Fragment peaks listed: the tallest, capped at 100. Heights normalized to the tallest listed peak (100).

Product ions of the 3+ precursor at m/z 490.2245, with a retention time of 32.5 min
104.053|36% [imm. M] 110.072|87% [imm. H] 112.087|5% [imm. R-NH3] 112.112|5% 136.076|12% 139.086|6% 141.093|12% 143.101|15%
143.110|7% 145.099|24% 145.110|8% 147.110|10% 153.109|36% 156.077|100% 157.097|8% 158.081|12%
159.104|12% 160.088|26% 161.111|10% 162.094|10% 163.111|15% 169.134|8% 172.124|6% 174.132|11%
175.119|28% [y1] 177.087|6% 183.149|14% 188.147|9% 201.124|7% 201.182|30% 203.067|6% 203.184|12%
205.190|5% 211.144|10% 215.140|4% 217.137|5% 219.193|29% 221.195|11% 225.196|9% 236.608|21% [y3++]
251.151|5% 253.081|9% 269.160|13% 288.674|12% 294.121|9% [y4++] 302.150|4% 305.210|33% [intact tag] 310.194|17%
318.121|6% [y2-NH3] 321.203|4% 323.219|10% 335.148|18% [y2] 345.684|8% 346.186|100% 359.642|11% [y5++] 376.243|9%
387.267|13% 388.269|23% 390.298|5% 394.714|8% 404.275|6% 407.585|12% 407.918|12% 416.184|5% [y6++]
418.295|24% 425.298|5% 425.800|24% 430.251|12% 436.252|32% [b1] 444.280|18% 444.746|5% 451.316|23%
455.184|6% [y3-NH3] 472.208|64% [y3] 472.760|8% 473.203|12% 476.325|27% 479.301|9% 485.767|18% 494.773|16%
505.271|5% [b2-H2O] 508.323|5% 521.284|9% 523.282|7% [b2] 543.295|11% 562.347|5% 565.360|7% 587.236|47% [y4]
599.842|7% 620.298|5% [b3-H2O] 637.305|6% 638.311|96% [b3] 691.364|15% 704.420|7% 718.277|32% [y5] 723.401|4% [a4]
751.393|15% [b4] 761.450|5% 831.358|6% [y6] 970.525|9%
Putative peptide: (itraq8)-MSDLMDHC(cam)R - near certain
Modified residues: an iTRAQ 8-plex tag on the N-terminus and carbamidomethylation on C8
Molecular formula: C51[13C]7H97N18[15N]O19S3
Monoisotopic mass: 1467.6575 Da
Precursor mass error: -4.0 ppm
Matched intensity: 35%
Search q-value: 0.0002
From protein: Malate dehydrogenase (C7M84_003614, A0A3R7PNK7)
Protein positions: 399-407
Taxon: Penaeus vannamei
Observed mass: 1467.652 Da

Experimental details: Sample from Penaeus vannamei. Recorded for this sample: material: hepatopancreas; treatment: white spot syndrome virus infection; time: 12 h post infection. Protease for the digest: trypsin. Which instrument? Q Exactive HF.